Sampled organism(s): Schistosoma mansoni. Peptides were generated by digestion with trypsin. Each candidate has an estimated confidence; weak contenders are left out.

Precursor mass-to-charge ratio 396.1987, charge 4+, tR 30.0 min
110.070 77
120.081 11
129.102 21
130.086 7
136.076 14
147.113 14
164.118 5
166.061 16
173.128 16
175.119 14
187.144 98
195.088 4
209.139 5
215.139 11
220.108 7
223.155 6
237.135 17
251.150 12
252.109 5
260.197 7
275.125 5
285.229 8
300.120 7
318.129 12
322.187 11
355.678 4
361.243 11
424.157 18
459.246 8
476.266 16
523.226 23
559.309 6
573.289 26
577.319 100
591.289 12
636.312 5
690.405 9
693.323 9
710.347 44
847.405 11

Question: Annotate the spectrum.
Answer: imm H = 110.07, imm F = 120.08, y1 = 175.12, a2 = 209.14, b2 = 237.14, y2 = 322.19, y5++ = 355.68, int HGND = 424.16, y3 = 459.25, b5 = 523.23, y4 = 573.29, y5-NH3 = 693.32, y5 = 710.35, y6 = 847.41

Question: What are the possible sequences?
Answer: VHGNDVLHHNHFR - 0.99